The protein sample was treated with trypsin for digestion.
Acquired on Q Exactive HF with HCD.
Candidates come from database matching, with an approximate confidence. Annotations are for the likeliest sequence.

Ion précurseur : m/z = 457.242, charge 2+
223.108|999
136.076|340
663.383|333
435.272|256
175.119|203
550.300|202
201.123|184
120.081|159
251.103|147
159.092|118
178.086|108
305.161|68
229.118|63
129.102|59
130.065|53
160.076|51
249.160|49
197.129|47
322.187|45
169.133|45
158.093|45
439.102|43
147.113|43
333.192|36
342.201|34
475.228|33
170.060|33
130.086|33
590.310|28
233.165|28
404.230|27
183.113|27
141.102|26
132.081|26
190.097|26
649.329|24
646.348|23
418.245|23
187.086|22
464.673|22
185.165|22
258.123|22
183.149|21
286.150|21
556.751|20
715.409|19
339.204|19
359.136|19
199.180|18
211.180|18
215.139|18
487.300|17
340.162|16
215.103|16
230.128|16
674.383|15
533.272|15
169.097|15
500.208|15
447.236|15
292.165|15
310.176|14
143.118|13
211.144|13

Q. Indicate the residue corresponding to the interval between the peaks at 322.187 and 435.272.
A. That is a gap of 113.085, so it matches leucine or isoleucine (L/I) (residue mass 113.084).

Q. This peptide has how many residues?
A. Peptide length = 7 residues.

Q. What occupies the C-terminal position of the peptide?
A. R (arginine).

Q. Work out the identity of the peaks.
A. y1 +R at 175.12, y2 +F at 322.19, y3 +L at 435.27, y4 +D at 550.30, y5 +L at 663.38, b2 +SY at 251.10, y1-NH3 at 158.09, y2-NH3 at 305.16, y3-NH3 at 418.25, y4-NH3 at 533.27, a2 at 223.11, int(LD-CO) at 201.12, int(LD) at 229.12, int(LDL) at 342.20, immonium F at 120.08, immonium Y at 136.08

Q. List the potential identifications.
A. SYLDLFR, probability 0.99

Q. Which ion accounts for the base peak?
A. m/z 223.108 is assigned as a2, that is, the first 2 residues (SY), charge 1+, minus CO.

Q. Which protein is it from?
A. Solute carrier family 22 member 7 (Slc22a7, Q91WU2), residues 331 to 337.